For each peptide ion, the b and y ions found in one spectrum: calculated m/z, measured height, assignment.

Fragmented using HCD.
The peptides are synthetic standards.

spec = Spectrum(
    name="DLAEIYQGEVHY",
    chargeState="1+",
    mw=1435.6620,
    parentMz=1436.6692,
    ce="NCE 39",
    mzs=[182.0812, 229.1183, 300.1554, 319.1401, 418.2085, 429.1980, 542.2820, 547.2511, 604.2725, 705.3454, 890.4254, 895.3945],
    intensities=[1, 100, 97, 95, 11, 87, 10, 5, 5, 2, 1, 1],
    ann=["y1", "b2", "b3", "y2", "y3", "b4", "b5", "y4", "y5", "b6", "b8", "y7"]
)

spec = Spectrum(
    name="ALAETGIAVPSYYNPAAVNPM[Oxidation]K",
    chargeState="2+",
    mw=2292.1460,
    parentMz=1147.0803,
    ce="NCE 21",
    mzs=[385.2082, 391.2010, 486.2558, 505.2439, 543.2773, 604.3123, 656.3614, 675.3494, 727.3985, 734.3505, 826.4669, 843.4393, 954.9799, 957.4822, 1120.5455, 1283.6089, 1370.6409, 1450.7213, 1467.6937, 1566.7621, 1637.7992, 1750.8833, 1788.9166, 1807.9048],
    intensities=[2, 6, 3, 13, 9, 3, 19, 2, 33, 2, 73, 6, 1, 3, 4, 1, 2, 2, 100, 12, 12, 1, 2, 1],
    ann=["b4", "y3", "b5", "y4", "b6", "y5", "b7", "y6", "b8", "y13++", "b9", "y8", "y18++", "y9", "y10", "y11", "y12", "b14", "y13", "y14", "y15", "y16", "b18", "y17"]
)

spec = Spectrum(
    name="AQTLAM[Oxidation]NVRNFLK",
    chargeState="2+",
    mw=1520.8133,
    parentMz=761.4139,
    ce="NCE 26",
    mzs=[147.1128, 200.1030, 260.1969, 301.1506, 558.2849, 611.3423, 631.8192, 632.3073, 661.8661, 677.4093, 688.3612, 725.8954, 776.4777, 890.5207, 1001.5197, 1037.5560, 1108.5931, 1262.6310, 1322.7250, 1375.7151],
    intensities=[91, 77, 45, 55, 19, 12, 72, 58, 100, 40, 42, 17, 13, 15, 15, 52, 80, 42, 36, 65],
    ann=["y1", "b2", "y2", "b3", "b10++", "y10++", "b11++", "b6", "y11++", "y5", "b12++", "y12++", "y6", "y7", "b9", "y8", "y9", "b11", "y11", "b12"]
)

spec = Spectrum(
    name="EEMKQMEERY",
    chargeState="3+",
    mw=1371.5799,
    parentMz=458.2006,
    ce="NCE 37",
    mzs=[182.0812, 259.0925, 338.1823, 390.1329, 467.2249, 492.2344, 596.2675, 646.2865, 727.3079, 855.3665, 983.4615],
    intensities=[12, 9, 36, 2, 93, 11, 100, 5, 52, 43, 7],
    ann=["y1", "b2", "y2", "b3", "y3", "y7++", "y4", "b5", "y5", "y6", "y7"]
)

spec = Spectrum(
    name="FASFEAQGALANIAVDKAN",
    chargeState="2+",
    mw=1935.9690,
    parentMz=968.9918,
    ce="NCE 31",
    mzs=[133.0608, 204.0979, 219.1128, 306.1448, 332.1928, 447.2198, 453.2133, 546.2882, 582.2559, 617.3253, 653.2930, 730.4094, 781.3515, 838.3730, 844.4523, 909.4101, 915.4894, 1022.4942, 1028.5735, 1093.5312, 1099.6106, 1156.6321, 1207.5742, 1284.6907, 1320.6583, 1355.7278, 1484.7704, 1718.8708],
    intensities=[4, 3, 59, 54, 49, 100, 7, 48, 27, 82, 17, 22, 15, 8, 35, 12, 45, 10, 34, 7, 16, 84, 5, 28, 11, 42, 14, 3],
    ann=["y1", "y2", "b2", "b3", "y3", "y4", "b4", "y5", "b5", "y6", "b6", "y7", "b7", "b8", "y8", "b9", "y9", "b10", "y10", "b11", "y11", "y12", "b12", "y13", "b13", "y14", "y15", "y17"]
)

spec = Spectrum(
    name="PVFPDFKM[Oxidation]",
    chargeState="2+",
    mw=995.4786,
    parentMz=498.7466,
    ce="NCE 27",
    mzs=[166.0532, 197.1284, 294.1482, 327.1518, 344.1969, 400.6860, 441.2166, 556.2766, 653.2963, 703.3450, 800.3647, 831.4399, 899.4332],
    intensities=[15, 94, 8, 6, 35, 17, 22, 10, 93, 5, 100, 5, 13],
    ann=["y1", "b2", "y2", "y5++", "b3", "y6++", "y3", "b5", "y5", "b6", "y6", "b7", "y7"]
)

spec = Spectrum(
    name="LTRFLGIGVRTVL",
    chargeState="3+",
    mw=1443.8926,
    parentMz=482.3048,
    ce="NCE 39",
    mzs=[132.1019, 215.1390, 231.1703, 371.2401, 488.3191, 518.3085, 557.3482, 587.3875, 607.8720, 615.8877, 631.3926, 644.4090, 657.4062, 666.4115, 688.4141, 757.4930, 801.4981, 814.5145, 858.5196, 927.5986, 1074.6670],
    intensities=[16, 2, 1, 19, 9, 11, 14, 10, 6, 4, 7, 100, 1, 13, 67, 5, 2, 11, 3, 1, 1],
    ann=["y1", "b2", "y2", "b3", "y4", "b4", "b10++", "y5", "b11++", "y11++", "b5", "y6", "b12++", "y12++", "b6", "y7", "b7", "y8", "b8", "y9", "y10"]
)

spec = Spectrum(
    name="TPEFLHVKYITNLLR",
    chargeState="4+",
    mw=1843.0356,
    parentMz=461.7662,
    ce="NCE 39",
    mzs=[175.1190, 199.1077, 201.1472, 288.2030, 328.1503, 363.1845, 365.2345, 401.2871, 475.2187, 510.8137, 515.3300, 558.2979, 588.3028, 616.3777, 628.8773, 725.3617, 729.4617, 823.4749, 824.4301, 892.5251, 952.5251, 1020.6201, 1119.6885, 1256.7473],
    intensities=[93, 61, 2, 100, 5, 2, 10, 81, 3, 2, 83, 2, 7, 68, 5, 6, 28, 2, 6, 44, 2, 35, 16, 3],
    ann=["y1", "b2", "y3++", "y2", "b3", "b6++", "y6++", "y3", "b4", "y8++", "y4", "b9++", "b5", "y5", "y10++", "b6", "y6", "y13++", "b7", "y7", "b8", "y8", "y9", "y10"]
)

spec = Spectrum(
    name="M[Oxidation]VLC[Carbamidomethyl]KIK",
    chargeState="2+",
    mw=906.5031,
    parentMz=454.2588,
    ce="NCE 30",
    mzs=[147.1128, 247.1111, 260.1969, 331.2069, 360.1952, 380.7411, 388.2918, 520.2258, 548.3225, 648.3207, 661.4066, 760.4750, 761.4048],
    intensities=[40, 27, 14, 7, 16, 5, 13, 4, 44, 5, 100, 18, 4],
    ann=["y1", "b2", "y2", "y5++", "b3", "y6++", "y3", "b4", "y4", "b5", "y5", "y6", "b6"]
)

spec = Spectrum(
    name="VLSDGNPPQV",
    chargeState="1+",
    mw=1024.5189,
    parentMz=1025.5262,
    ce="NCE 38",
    mzs=[213.1598, 246.1448, 343.1976, 440.2504],
    intensities=[3, 7, 57, 100],
    ann=["b2", "y2", "y3", "y4"]
)

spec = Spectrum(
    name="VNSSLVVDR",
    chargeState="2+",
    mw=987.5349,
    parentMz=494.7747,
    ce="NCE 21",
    mzs=[175.1190, 214.1186, 290.1459, 301.1506, 388.1827, 388.2191, 389.2143, 445.2405, 488.2827, 501.2667, 600.3351, 601.3668, 688.3988, 699.4036, 775.4308, 889.4738],
    intensities=[4, 60, 8, 14, 3, 2, 26, 9, 49, 8, 4, 29, 28, 1, 100, 23],
    ann=["y1", "b2", "y2", "b3", "b4", "y7++", "y3", "y8++", "y4", "b5", "b6", "y5", "y6", "b7", "y7", "y8"]
)

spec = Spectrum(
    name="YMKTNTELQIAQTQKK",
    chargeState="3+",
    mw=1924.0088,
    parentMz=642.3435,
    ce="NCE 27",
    mzs=[147.1128, 295.1111, 352.2085, 408.7505, 491.2391, 529.3218, 555.2684, 632.3726, 703.4097, 751.9123, 815.9598, 868.3869, 944.5524, 981.4710, 1109.5295],
    intensities=[30, 20, 10, 20, 10, 10, 30, 20, 70, 50, 100, 30, 20, 20, 30],
    ann=["y1", "b2", "y6++", "y7++", "b8++", "y9++", "b9++", "y5", "y6", "y13++", "y14++", "b7", "y8", "b8", "b9"]
)

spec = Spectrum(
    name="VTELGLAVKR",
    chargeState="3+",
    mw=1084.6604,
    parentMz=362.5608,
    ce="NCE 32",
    mzs=[175.1190, 201.1234, 237.1634, 293.7054, 303.2139, 322.2161, 378.7581, 402.2823, 443.2794, 473.3195, 493.8033, 586.4035, 643.4250, 756.5090, 885.5516],
    intensities=[29, 7, 7, 8, 12, 19, 19, 21, 3, 59, 3, 17, 100, 52, 3],
    ann=["y1", "b2", "y4++", "y5++", "y2", "y6++", "y7++", "y3", "y8++", "y4", "y9++", "y5", "y6", "y7", "y8"]
)